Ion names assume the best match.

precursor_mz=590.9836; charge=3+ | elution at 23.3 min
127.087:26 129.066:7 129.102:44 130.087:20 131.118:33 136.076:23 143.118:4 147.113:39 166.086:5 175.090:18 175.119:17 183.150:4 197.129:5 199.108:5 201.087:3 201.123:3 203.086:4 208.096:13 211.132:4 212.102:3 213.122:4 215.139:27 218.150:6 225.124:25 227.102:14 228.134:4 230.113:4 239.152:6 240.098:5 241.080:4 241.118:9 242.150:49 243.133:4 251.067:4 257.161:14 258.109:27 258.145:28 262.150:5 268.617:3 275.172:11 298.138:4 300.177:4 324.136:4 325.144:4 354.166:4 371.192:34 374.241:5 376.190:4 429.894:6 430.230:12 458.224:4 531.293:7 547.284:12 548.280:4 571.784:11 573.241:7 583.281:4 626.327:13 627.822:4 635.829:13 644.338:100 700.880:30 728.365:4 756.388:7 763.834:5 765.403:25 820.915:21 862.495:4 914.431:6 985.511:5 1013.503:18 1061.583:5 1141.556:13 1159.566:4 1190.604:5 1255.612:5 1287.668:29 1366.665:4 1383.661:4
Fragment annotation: y11++ = 644.338 | b2 = 242.150 | y1-H2O = 129.102 | y1 = 147.113 | b3 = 371.192 | y12++ = 700.880 | y11 = 1287.668 | y2-NH3 = 258.145 | internal-QE = 258.109 | internal-EL-CO = 215.139 | b2-NH3 = 225.124 | y13++ = 765.403 | immonium Y = 136.076 | y14-NH3++ = 820.915 | y1-NH3 = 130.087 | y2-H2O = 257.161 | internal-PE = 227.102 | y11-NH3++ = 635.829 | y2 = 275.172 | y9++ = 531.293 | y3 = 374.241 | internal-PE-CO = 199.108 | internal-QE-H2O = 240.098 | y9 = 1061.583 | internal-QE-CO = 230.113 | internal-PEA = 298.138 | internal-PEAER = 583.281 | internal-EL = 243.133 | b3-NH3 = 354.166 | internal-VQ = 228.134 | internal-EA = 201.087
Candidates, best first: {"IQELPEAERPAYVQK": "secure, 99%"}
Mods: none; Elemental formula: C79H127N21O25; Precursor mass error: -1.3 ppm; Share of listed intensity explained: 64%; Cleavages seen: 7 of 14; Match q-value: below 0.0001; Protein match: Carboxyl transferase domain protein (MXAN_3759, Q1D5Y2); Residues: 442-456; Protein's organism: Myxococcus xanthus; Residues the ladder does not order: I1-Q2, P5-E6, A7-Y12

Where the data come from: Organism of origin: Myxococcus xanthus DK 1622. The digesting enzyme was trypsin. Spectra were acquired on Q Exactive.